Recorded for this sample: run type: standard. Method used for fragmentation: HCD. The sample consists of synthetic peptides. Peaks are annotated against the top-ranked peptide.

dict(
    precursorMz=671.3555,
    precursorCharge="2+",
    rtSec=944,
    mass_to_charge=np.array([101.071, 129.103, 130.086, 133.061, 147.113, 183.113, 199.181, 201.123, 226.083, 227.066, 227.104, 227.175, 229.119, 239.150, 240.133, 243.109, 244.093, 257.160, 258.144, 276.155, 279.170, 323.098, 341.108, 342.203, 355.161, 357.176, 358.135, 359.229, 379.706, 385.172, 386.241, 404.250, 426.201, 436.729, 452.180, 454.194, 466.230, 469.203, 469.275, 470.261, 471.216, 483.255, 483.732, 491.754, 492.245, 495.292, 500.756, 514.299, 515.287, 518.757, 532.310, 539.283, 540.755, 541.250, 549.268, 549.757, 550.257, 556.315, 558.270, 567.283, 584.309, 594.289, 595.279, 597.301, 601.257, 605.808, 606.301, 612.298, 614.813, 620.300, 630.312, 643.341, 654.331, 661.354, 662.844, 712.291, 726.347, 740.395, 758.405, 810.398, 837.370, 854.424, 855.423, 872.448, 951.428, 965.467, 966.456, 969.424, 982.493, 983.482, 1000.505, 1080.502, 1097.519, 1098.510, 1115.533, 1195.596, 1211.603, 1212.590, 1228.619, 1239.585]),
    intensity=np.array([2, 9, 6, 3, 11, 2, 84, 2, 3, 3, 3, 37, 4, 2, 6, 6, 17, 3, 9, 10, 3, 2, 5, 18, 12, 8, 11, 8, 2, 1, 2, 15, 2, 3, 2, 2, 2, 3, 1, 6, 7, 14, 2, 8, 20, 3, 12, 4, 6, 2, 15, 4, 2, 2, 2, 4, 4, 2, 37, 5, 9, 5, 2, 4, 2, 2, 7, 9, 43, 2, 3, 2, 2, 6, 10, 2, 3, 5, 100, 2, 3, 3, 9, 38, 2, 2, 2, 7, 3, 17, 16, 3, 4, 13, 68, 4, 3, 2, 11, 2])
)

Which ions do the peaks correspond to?
101.07	immonium Q
129.10	y1-H2O
130.09	y1-NH3
147.11	y1
199.18	a2
201.12	int LD-CO
227.10	int PE
227.18	b2
229.12	int LD
243.11	int QN
244.09	int DQ
257.16	int QK
258.14	y2-H2O
276.16	y2
342.20	b3
355.16	int PEQ
357.18	int LDQ
358.14	int DQN
379.71	y6++
386.24	y3-H2O
404.25	y3
436.73	y7++
469.20	int QNPE
470.26	b4
471.22	int LDQN
483.26	int PEQK
491.75	y8-H2O++
492.25	y8-NH3++
500.76	y8++
514.30	y4-H2O
515.29	y4-NH3
532.31	y4
549.27	y9-H2O++
549.76	y9-NH3++
550.26	y9-NH3++ isotope
558.27	y9++
567.28	b5-NH3
584.31	b5
605.81	y10-H2O++
606.30	y10-NH3++
612.30	int PEQKE
614.81	y10++
643.34	y5-H2O
661.35	y5
662.84	p-NH3++
740.40	y6-H2O
758.41	y6
810.40	b7
855.42	y7-NH3
872.45	y7
982.49	y8-H2O
983.48	y8-NH3
1000.51	y8
1097.52	y9-H2O
1098.51	y9-NH3
1115.53	y9
1195.60	b10
1228.62	y10

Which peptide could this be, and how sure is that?
ILDQNPEQKEK
Conf.: 99%

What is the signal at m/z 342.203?
Assignment for m/z 342.203: b3, i.e. the first 3 residues (ILD), charge 1+.

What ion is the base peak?
The peak at m/z 758.405 is the ion y6, which here means the last 6 residues (PEQKEK), charge 1+.

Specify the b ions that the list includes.
b2, b3, b4, b5, b7 and b10.